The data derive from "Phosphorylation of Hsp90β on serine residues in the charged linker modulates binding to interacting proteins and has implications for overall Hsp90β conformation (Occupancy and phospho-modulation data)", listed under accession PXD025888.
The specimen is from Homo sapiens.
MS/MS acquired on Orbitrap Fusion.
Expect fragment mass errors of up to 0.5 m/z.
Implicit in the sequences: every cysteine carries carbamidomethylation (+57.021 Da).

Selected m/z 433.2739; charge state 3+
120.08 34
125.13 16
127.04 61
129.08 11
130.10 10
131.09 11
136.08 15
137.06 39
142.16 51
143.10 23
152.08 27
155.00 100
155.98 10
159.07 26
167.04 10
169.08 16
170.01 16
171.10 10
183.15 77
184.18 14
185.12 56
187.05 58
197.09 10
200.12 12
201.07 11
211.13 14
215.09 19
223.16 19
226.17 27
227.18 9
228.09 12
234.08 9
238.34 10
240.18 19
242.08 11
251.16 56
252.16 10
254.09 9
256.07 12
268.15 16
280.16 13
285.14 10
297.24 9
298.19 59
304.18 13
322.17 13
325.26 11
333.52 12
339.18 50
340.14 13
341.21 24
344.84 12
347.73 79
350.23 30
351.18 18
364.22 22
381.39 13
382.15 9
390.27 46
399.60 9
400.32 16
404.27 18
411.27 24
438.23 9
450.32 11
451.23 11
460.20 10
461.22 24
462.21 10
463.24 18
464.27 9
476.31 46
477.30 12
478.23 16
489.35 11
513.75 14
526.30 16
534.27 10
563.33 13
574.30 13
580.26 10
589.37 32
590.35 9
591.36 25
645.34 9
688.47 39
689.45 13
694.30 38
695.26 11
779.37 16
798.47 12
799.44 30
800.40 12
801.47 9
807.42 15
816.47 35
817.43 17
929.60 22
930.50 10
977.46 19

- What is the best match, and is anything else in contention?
  1. LTGPIQVIHLAK[Label:13C(6)15N(2)] [0.99]

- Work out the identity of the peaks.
  - 137.06: y1-H2O
- 155.00: y1
- 187.05: a2
- 197.09: b2-H2O
- 215.09: b2
- 226.17: y2
- 254.09: b3-H2O
- 322.17: y3-NH3
- 339.18: y3
- 344.84: y6(2+)
- 476.31: y4
- 477.30: y4 iso1
- 513.75: y9(2+)
- 589.37: y5
- 590.35: y5 iso1
- 688.47: y6
- 689.45: y6 iso1
- 816.47: y7
- 817.43: y7 iso1
- 929.60: y8
- 930.50: y8 iso1

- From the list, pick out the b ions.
  b2.

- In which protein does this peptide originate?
  FYN-binding protein 1 (FYB1, O15117), residues 506 to 517.

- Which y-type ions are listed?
  y1, y2, y3, y4, y5, y6, y7, y8 and y9.

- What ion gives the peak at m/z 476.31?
  The ion observed at m/z 476.31 is y4. It represents the last 4 residues (HLAK), charge 1+.